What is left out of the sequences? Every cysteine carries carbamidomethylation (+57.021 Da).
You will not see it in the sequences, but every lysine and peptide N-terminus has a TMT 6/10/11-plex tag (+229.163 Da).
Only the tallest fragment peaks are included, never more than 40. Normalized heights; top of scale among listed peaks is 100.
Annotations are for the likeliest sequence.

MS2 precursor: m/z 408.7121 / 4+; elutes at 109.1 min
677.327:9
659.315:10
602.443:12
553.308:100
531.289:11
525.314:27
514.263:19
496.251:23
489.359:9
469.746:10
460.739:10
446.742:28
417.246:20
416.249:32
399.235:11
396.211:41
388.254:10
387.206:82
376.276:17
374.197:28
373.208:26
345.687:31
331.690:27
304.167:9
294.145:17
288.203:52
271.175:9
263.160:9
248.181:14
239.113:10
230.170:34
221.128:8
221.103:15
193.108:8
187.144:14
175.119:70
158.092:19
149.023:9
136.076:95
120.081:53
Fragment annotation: 175.119 y1, 288.203 y2, 417.246 y3, 531.289 y4, 416.249 b1, 553.308 b2, 345.687 b3 2+, 396.211 b4 2+, 469.746 b5 2+, 158.092 y1-NH3, 271.175 y2-NH3, 399.235 y3-H2O, 514.263 y4-NH3, 677.327 y5-NH3, 387.206 b4-H2O 2+, 460.739 b5-H2O 2+, 388.254 a1, 525.314 a2, 221.103 int(HT-H2O), 239.113 int(HT), 120.081 imm(F), 136.076 imm(Y), 230.170 whole tag
ID: WHHTFYNELR
Confidence: secure
Mods: only the fixed ones
Chemical formula: C74[13C]4H107N20[15N]O18
Monoisotopic mass: 1630.8207 Da
Precursor error: -0.9 ppm
Intensity explained: 74%
Bonds covered: 9 of 9
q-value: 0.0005
Specificity: one end was not made by the enzyme
Order not shown by the fragments: none

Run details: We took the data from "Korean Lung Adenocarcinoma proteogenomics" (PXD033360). The sample originates from Homo sapiens. Sample conditions: material: lung tissue; clinical group: never-smoker lung adenocarcinoma without EGFR or ALK alteration; extract: tryptic peptides, high-pH reversed-phase fraction, global proteome; fraction: 9. Proteins were cut into peptides with trypsin. Run on Q Exactive, fragmented with HCD.